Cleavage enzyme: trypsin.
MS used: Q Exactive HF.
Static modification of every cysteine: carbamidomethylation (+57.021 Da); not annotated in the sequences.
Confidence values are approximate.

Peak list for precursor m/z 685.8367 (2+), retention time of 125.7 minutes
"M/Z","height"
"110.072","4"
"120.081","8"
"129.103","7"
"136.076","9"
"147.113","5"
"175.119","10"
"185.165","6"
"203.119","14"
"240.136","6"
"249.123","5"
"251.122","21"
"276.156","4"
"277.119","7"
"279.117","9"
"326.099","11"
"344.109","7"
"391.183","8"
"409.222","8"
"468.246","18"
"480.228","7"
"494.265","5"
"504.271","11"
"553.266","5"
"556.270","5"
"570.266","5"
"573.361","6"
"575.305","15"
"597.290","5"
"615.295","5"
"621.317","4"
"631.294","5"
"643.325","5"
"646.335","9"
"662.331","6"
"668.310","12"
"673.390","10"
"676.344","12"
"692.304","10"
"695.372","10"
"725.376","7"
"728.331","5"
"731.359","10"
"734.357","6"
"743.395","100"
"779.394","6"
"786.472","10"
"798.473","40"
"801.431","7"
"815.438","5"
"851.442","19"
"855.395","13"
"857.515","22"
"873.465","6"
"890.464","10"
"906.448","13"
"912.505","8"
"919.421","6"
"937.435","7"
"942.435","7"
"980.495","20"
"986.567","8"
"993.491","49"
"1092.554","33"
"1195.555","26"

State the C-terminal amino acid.
It is lysine (K).

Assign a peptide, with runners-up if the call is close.
FMVSYPAALDEK, confident

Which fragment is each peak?
immonium F at 120.081 | y1-H2O at 129.103 | immonium Y at 136.076 | y1 at 147.113 | internal-PAA at 240.136 | a2 at 251.122 | y2 at 276.156 | b2 at 279.117 | y3 at 391.183 | internal-PAALD at 468.246 | y4 at 504.271 | y5 at 575.305 | internal-PAALDE at 597.290 | y7 at 743.395 | b9 at 980.495 | y9 at 993.491 | y10 at 1092.554

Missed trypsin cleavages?
Zero missed sites.

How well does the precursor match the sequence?
The mass error is 0.0 ppm, as the calculated m/z is 685.8367.

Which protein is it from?
DnaJ protein, putative (BN1205_076080, B6KB69, Toxoplasma gondii), residues 364 to 375.